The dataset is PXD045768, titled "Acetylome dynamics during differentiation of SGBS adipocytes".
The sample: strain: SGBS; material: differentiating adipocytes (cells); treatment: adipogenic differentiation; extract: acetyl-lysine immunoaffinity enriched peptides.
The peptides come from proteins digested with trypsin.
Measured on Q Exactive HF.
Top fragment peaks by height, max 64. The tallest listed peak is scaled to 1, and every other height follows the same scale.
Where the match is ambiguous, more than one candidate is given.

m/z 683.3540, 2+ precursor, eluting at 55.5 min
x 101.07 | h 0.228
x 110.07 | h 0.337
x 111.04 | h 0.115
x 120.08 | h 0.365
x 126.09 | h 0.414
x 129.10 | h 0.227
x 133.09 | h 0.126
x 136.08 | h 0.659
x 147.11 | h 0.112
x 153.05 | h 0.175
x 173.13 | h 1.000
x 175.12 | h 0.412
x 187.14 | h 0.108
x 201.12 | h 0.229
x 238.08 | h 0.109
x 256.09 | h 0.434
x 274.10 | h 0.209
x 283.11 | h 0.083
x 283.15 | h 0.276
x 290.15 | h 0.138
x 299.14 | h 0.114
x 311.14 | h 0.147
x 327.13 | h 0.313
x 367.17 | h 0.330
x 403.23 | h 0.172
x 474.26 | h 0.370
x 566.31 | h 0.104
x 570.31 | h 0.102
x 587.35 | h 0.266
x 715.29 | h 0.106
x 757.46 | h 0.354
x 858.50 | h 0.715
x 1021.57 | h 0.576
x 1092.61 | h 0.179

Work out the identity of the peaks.
- 126.09: imm(K(ac)-17)
- 136.08: imm(Y)
- 175.12: y1
- 256.09: b3-18
- 274.10: b3
- 290.15: y2
- 327.13: b4-18
- 403.23: y3
- 474.26: y4
- 587.35: y5
- 757.46: y6
- 858.50: y7
- 1021.57: y8
- 1092.61: y9

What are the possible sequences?
GDTAYTK[Acetyl]LALDR
Posterior probability: 0.99

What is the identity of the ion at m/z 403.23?
m/z 403.23: y3, the last 3 residues (LDR), charge 1+.

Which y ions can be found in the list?
y1, y2, y3, y4, y5, y6, y7, y8 and y9.

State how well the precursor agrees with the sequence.
Expected m/z 683.3541; deviation -0.1 ppm.